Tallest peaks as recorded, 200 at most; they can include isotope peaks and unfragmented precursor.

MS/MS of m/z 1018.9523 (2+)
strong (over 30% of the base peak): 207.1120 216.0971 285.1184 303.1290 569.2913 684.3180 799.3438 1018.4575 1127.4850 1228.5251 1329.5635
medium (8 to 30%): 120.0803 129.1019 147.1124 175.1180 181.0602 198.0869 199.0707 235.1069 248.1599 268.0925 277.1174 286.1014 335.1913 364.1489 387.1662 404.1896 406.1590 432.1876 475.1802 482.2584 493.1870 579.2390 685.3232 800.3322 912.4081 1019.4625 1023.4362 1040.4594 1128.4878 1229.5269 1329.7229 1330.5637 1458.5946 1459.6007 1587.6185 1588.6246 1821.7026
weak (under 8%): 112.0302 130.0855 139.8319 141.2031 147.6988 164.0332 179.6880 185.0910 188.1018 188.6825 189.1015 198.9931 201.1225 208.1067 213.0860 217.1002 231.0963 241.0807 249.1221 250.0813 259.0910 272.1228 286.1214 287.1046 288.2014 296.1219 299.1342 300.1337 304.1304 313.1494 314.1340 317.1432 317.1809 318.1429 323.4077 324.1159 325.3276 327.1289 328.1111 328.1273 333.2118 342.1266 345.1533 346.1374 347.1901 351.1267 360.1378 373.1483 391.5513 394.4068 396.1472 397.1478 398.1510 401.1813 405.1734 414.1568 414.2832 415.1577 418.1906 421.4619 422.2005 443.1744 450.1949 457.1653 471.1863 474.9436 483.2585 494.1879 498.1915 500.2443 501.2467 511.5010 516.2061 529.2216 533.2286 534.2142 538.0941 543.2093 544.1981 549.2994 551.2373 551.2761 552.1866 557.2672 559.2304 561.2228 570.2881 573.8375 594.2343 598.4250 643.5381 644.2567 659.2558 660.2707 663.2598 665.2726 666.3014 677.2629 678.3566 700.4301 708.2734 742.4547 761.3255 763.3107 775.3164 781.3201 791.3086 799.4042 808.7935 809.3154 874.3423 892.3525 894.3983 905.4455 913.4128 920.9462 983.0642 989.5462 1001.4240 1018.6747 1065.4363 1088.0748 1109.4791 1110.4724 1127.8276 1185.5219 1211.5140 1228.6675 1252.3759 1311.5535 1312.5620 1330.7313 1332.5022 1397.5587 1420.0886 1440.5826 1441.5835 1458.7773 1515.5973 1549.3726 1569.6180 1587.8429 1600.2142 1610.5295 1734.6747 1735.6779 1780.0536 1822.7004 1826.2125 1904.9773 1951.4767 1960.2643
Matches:
#1 SQSFEETTSQIDDSFSTK - confident, 99%
Modified residues: none | Error: +2.1 ppm | Neutral mass: 2035.890 Da
Fragment ions: F immonium at 120.0803, y1-H2O at 129.1019, y1-NH3 at 130.0855, y1 at 147.1124, a2 at 188.1018, b2-H2O at 198.0869, b2-NH3 at 199.0707, int. SF-CO at 207.1120, int. ET-H2O at 213.0860, b2 at 216.0971, b2 M+1 at 217.1002, int. ET at 231.0963, int. SF at 235.1069, int. EE-H2O at 241.0807, y2 at 248.1599, int. FE-CO at 249.1221, int. EE at 259.0910, int. FE at 277.1174, b3-H2O at 285.1184, b3-NH3 at 286.1014, b3-H2O M+1 at 286.1214, b3-NH3 M+1 at 287.1046, int. TSQ-H2O at 299.1342, b3 at 303.1290, b3 M+1 at 304.1304, int. TSQ at 317.1432, y3-H2O at 317.1809, y3 at 335.1913, int. EET-H2O at 342.1266, int. SFE-H2O at 346.1374, int. EET at 360.1378, int. SFE at 364.1489, int. FEE at 406.1590, int. TTSQ at 418.1906, a4 at 422.2005, b4-H2O at 432.1876, b4 at 450.1949, y4 at 482.2584, y4 M+1 at 483.2585, y5-H2O at 551.2761, b5-H2O at 561.2228, y5 at 569.2913, b5 at 579.2390, y6-H2O at 666.3014, y6 at 684.3180, y6 M+1 at 685.3232, y7 at 799.3438

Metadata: The analysed material came from Homo sapiens. Sample conditions: clinical group: histologically normal; time: adult; material: CD8+ T cells; extract: basic reversed-phase peptide fractionation; method: basic reversed-phase fractionation, LTQ Orbitrap Elite; fraction: 26. MS2 fragmentation method: HCD.